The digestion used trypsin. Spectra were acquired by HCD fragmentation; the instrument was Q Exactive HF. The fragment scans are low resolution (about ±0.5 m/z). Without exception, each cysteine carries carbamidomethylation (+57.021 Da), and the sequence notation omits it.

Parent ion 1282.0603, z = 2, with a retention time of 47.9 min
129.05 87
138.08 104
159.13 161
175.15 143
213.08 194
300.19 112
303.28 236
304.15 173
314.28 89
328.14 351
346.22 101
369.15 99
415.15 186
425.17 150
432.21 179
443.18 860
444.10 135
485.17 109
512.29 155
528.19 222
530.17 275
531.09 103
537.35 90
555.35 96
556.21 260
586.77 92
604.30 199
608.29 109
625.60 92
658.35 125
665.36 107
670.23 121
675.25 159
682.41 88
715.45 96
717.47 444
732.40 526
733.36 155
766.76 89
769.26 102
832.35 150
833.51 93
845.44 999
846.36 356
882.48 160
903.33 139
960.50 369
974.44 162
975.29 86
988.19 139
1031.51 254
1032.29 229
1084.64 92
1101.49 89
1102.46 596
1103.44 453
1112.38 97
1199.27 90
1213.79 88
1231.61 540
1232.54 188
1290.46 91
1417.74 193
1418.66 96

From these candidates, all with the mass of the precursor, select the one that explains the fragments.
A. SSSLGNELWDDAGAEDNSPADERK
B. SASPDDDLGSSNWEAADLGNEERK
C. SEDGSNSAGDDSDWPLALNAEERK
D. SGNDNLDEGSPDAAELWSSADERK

Option: B; peptide: SASPDDDLGSSNWEAADLGNEERK.

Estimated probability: 99%
Fragment assignments:
303.28	y2 +RK
432.21	y3 +E
675.25	y5 +NE
732.40	y6 +G
845.44	y7 +L
960.50	y8 +D
1031.51	y9 +A
1102.46	y10 +A
1231.61	y11 +E
1417.74	y12 +W
129.05	y1-H2O
658.35	y5-NH3
715.45	y6-NH3
1084.64	y10-H2O
670.23	b7-H2O
733.36	y6 13C
846.36	y7 13C
1103.44	y10 13C
1232.54	y11 13C
1418.66	y12 13C